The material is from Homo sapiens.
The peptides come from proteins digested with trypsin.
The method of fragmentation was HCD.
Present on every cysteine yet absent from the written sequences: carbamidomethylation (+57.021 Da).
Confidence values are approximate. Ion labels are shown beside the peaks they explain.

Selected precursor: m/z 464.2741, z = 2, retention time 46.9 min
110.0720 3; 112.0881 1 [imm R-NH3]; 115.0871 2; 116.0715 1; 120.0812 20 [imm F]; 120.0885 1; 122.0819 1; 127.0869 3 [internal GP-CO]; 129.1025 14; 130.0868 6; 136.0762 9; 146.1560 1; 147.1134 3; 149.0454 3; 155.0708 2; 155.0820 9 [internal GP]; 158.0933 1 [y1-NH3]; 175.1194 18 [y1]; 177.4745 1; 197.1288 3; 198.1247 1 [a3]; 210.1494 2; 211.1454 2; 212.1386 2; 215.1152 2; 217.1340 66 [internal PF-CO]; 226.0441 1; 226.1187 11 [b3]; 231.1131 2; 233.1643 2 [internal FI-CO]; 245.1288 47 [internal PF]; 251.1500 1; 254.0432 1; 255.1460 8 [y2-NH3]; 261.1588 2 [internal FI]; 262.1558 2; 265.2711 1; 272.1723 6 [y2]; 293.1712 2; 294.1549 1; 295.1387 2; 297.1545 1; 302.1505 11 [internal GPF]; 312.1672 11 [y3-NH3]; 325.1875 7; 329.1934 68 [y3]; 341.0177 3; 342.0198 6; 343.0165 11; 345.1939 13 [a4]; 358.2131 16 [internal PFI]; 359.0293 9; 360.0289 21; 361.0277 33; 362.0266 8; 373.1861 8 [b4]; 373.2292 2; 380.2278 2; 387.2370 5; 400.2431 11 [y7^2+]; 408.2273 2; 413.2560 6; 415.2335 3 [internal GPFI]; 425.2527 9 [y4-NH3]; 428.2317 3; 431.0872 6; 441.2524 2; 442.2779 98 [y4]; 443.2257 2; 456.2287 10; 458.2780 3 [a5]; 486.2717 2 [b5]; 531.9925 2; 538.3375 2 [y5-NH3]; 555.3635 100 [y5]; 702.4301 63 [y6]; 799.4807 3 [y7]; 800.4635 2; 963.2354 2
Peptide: AGPFILGPR, 0.99
PTMs: none
Formula: C44H70N12O10
Calculated monoisotopic mass: 926.5338 Da
Mass error: -0.2 ppm
Backbone bonds with an ion: 7 of 8
Taxon: Homo sapiens
Precursor neutral mass: 926.534 Da
Order taken from the database: A1-G2